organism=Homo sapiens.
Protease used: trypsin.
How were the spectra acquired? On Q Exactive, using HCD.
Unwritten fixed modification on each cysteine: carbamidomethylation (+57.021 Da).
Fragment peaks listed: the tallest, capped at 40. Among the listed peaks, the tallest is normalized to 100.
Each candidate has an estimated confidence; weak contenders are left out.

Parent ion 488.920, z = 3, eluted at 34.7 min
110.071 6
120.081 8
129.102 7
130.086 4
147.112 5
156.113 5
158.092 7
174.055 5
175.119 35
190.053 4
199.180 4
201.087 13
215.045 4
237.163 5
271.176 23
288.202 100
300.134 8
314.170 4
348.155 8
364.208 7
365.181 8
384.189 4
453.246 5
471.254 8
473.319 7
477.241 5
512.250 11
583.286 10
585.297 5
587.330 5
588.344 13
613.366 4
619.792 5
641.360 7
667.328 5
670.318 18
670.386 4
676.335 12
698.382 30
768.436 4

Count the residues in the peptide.
Its length is 12 residues.

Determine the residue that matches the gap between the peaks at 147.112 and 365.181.
The gap amounts to 218.069; the matching residue is tryptophan (W) with dioxidation at residue mass 218.069.

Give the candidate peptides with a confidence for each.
{"ILREEGPSAFW[Dioxidation]K": 0.90}

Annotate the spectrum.
immonium F at 120.081, y1-H2O+ at 129.102, y1-NH3+ at 130.086, y1+ at 147.112, a2+ at 199.180, y2-NH3+ at 348.155, y2+ at 365.181, y6++ at 384.189, y3+ at 512.250, y4+ at 583.286, a5+ at 613.366, y10++ at 619.792, b5+ at 641.360, y11-H2O++ at 667.328, y5+ at 670.318, a6+ at 670.386, y11++ at 676.335, b6+ at 698.382

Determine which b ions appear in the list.
b5 and b6.

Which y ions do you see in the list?
y1, y2, y3, y4, y5, y6, y10 and y11.